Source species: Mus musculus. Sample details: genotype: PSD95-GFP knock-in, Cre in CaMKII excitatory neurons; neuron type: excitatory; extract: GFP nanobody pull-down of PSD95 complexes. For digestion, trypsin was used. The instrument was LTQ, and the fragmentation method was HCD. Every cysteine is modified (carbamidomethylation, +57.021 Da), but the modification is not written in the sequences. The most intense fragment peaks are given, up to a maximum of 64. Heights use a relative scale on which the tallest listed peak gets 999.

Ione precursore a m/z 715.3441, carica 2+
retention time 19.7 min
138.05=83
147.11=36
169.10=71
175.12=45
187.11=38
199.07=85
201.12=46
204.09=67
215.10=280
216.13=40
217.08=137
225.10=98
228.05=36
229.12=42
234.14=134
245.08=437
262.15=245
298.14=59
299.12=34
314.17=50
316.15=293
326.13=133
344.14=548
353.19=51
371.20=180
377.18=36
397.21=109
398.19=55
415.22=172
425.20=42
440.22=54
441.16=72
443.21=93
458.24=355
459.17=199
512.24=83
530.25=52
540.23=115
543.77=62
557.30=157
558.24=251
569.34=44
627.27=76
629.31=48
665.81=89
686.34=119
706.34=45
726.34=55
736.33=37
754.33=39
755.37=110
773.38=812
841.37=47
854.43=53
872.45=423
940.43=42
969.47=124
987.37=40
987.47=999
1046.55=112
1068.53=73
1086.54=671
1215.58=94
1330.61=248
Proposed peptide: VN[Deamidated]EVDVSEVSHSK
Match confidence: 0.99
Other candidates: none in contention
Modifications: deamidation on N2
Formula: C59H96N16O25
Calculated monoisotopic mass: 1428.6733 Da
Bond coverage: 12 of 12
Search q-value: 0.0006
Measured neutral mass: 1428.674 Da
Interpreted peaks:
138.05=83 unknown
147.11=36 y1
169.10=71 unknown
175.12=45 unknown
187.11=38 a2
199.07=85 internal SE-H2O
201.12=46 internal EV-CO
204.09=67 unknown
215.10=280 b2
216.13=40 y2-H2O
217.08=137 internal SE
225.10=98 internal SH
228.05=36 unknown
229.12=42 internal EV
234.14=134 y2
245.08=437 internal N[Deamidated]E
262.15=245 unknown
298.14=59 unknown
299.12=34 unknown
314.17=50 internal VDV
316.15=293 a3
326.13=133 b3-H2O
344.14=548 b3
353.19=51 y3-H2O
371.20=180 y3
377.18=36 unknown
397.21=109 unknown
398.19=55 unknown
415.22=172 a4
425.20=42 b4-H2O
440.22=54 y4-H2O
441.16=72 unknown
443.21=93 b4
458.24=355 y4
459.17=199 internal N[Deamidated]EVD
512.24=83 unknown
530.25=52 a5
540.23=115 b5-H2O
543.77=62 y10 2+
557.30=157 y5
558.24=251 b5
569.34=44 unknown
627.27=76 unknown
629.31=48 unknown
665.81=89 y12 2+
686.34=119 y6
706.34=45 precursor-H2O 2+
726.34=55 unknown
736.33=37 unknown
754.33=39 unknown
755.37=110 y7-H2O
773.38=812 y7
841.37=47 unknown
854.43=53 y8-H2O
872.45=423 y8
940.43=42 unknown
969.47=124 y9-H2O
987.37=40 unknown
987.47=999 y9
1046.55=112 unknown
1068.53=73 y10-H2O
1086.54=671 y10
1215.58=94 y11
1330.61=248 y12